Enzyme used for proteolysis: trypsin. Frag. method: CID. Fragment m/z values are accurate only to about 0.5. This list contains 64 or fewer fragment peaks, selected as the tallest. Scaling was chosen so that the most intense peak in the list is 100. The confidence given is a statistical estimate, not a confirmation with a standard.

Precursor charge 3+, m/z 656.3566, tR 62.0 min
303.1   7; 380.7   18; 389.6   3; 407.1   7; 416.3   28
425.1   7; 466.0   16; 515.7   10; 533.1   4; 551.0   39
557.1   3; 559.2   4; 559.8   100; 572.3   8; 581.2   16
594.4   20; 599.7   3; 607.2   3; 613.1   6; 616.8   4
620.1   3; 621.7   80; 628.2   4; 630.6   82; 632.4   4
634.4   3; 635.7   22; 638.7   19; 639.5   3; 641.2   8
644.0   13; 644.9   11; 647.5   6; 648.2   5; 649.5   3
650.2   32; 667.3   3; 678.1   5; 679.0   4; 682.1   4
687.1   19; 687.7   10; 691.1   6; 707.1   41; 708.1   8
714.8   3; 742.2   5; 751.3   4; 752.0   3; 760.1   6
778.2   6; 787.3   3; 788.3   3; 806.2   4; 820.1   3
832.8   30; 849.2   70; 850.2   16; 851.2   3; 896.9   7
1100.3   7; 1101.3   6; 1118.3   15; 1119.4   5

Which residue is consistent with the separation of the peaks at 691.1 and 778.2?
Gap of 87.1 observed, consistent with residue mass 87.0 for serine (S).

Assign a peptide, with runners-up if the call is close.
[TMT6plex]-VFTNSAPNTVLQYQR (99%)

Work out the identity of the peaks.
mz,ion
303.1,y2
466.0,y3
559.2,b3-H2O
559.8,y9^2+
572.3,b9-H2O^2+
581.2,b9^2+
621.7,b10-H2O^2+
630.6,b10^2+
638.7,y11^2+
650.2,prec-H2O^3+
687.7,b11^2+
691.1,b4
707.1,y5
708.1,y5 iso1
751.3,b12^2+
778.2,b5
788.3,y6-H2O
806.2,y6
832.8,b13^2+
849.2,b6
850.2,b6 iso1
896.9,b14^2+
1118.3,y9
1119.4,y9 iso1

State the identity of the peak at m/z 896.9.
The peak at m/z 896.9 comes from b14^2+, that is, the first 14 residues (VFTNSAPNTVLQYQ), charge 2+.

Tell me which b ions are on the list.
b4, b5, b6, b9, b10, b11, b12, b13 and b14.

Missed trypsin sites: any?
Zero.

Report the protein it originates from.
Myocardin-related transcription factor B (Mrtfb, P59759), residues 784 to 798.